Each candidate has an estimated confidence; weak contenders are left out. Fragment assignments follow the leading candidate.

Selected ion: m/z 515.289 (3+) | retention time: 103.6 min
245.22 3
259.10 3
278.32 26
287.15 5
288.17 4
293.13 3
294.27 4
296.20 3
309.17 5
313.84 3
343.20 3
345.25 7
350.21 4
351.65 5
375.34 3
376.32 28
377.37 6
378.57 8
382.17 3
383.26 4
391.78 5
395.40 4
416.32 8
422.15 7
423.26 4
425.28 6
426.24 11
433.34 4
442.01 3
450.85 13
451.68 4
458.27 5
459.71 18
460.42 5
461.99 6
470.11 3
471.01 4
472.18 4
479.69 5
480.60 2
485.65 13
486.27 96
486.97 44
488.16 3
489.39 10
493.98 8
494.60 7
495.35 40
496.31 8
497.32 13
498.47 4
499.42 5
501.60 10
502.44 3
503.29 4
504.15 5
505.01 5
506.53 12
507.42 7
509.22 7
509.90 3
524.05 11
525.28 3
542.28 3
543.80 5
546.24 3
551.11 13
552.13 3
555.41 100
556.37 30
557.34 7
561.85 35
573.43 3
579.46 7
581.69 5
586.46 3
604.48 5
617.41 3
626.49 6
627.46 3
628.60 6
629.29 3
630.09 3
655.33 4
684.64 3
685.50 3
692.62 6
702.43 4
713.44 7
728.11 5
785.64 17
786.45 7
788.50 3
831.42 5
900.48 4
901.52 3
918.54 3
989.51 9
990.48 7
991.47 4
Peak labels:
ion	m/z
y3+	345.25
y4+	458.27
y5+	555.41
y5++	278.32
y6+	626.49
y7+	713.44
y9++	486.27
y10++	551.11
b1+	343.20
b3+	573.43
b4+	702.43
b5+	831.42
b6+	918.54
b6++	459.71
b7+	989.51
b7++	495.35
b2-H2O+	426.24
b6-H2O++	450.85
y5+ M+1	556.37
y6+ M+1	627.46
b7+ M+1	990.48
Best match: [+229.1629]-LTEEESAPIGIR
Probability correct: 99%
Competing matches: none close
Chemical formula: C64[13C]4H115N16[15N]O23
Calculated monoisotopic mass: 1542.8456 Da
Intensity explained: 45%
Bonds covered: 9 of 11
Protein match: Immunoglobulin superfamily member 3 (IGSF3, O75054)
Protein positions: 1096-1107
Organism: Homo sapiens

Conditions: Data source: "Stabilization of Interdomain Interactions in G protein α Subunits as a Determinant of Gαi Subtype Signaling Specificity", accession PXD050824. Organism: Homo sapiens. The proteins had been digested by trypsin. Spectra were recorded on Orbitrap Fusion using CID fragmentation. Expect fragment mass errors of up to 0.5 m/z.